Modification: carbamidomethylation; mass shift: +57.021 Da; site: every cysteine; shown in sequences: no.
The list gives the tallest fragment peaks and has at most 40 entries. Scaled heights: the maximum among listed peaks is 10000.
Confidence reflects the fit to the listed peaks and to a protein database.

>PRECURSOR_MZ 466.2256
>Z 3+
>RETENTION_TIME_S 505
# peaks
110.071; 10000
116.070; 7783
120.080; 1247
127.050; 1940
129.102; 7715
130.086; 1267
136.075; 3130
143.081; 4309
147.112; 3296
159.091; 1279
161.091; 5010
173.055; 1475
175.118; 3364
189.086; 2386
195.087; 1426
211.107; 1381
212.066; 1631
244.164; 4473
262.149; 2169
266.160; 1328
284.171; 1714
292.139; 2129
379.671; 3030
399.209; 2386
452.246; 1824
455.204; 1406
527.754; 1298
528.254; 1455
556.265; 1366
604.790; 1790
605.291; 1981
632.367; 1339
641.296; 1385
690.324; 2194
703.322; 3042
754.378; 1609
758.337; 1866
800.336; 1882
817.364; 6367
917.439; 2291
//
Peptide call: STPGHYLNNEHK (confidence 99%)
PTMs: none | Elemental formula: C60H89N19O20 | Theoretical neutral mass: 1395.6531 Da | Error: +1.3 ppm | Source protein: Mucin-5AC-like (LOC116293413, A0A6P8HLS4) | Protein positions: 1244-1255 | Measured neutral mass: 1395.655 Da | Residues whose order the peaks leave open: S1-T2, N8-E10
Ion assignments: 110.071 = imm(H) | 129.102 = y1-H2O+ | 130.086 = y1-NH3+ | 136.075 = imm(Y) | 147.112 = y1+ | 161.091 = a2+ | 189.086 = b2+ | 266.160 = y2-H2O+ | 284.171 = y2+ | 292.139 = int PGH | 455.204 = int PGHY | 527.754 = y8++ | 528.254 = int HYLN | 556.265 = y9++ | 604.790 = y10++ | 605.291 = y10++ M+1 | 641.296 = y5+ | 754.378 = y6+ | 917.439 = y7+

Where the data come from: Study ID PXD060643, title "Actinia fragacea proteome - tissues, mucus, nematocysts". The origin of the sample is Actinia fragacea. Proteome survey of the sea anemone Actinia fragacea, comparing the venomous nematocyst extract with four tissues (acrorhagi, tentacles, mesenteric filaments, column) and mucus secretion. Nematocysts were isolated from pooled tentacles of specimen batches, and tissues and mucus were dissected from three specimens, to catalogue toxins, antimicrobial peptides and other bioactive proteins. Recorded for this sample: extract: SDT buffer protein extract, trypsin digest. Peptides were produced with trypsin as the protease. The mass spectrometer used for acquisition was Q Exactive HF.